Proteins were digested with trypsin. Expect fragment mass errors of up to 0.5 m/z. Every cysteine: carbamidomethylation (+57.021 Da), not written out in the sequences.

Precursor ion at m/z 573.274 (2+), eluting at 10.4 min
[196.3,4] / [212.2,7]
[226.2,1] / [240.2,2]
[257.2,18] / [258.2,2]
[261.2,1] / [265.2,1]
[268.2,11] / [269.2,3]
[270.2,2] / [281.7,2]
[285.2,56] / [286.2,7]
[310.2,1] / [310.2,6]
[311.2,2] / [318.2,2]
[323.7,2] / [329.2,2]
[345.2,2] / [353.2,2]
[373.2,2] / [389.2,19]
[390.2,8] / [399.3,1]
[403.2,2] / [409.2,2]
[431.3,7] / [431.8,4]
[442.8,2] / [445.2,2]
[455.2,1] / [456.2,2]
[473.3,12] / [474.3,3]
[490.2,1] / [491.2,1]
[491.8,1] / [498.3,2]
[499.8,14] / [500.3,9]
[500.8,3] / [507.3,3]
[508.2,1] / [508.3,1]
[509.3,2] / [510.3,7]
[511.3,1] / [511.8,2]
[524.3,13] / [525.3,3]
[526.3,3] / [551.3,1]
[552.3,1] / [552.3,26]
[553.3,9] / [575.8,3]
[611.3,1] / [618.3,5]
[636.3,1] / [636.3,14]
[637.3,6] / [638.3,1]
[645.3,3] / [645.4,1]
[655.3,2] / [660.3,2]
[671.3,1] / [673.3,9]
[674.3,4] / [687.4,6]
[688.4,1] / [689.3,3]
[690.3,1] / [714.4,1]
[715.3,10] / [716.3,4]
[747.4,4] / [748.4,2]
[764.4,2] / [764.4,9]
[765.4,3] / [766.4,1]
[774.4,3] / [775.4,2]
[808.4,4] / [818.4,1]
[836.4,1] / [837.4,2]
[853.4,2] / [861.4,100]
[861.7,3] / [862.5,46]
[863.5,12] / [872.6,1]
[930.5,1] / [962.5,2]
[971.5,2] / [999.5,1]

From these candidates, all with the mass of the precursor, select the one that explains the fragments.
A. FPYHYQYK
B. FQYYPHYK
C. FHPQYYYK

(C)
Matched fragment ions of the b and y series: 5 for A, 5 for B and 14 for C.

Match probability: 0.99
Assigned peaks:
257.2 a2
268.2 b2-NH3
285.2 b2
310.2 y2
431.3 y6++
473.3 y3
474.3 y3 isotope
499.8 y7++
510.3 b4
511.3 b4 isotope
618.3 y4-H2O
636.3 y4
637.3 y4 isotope
645.3 a5
673.3 b5
674.3 b5 isotope
747.4 y5-NH3
748.4 y5-NH3 isotope
764.4 y5
765.4 y5 isotope
808.4 a6
861.4 y6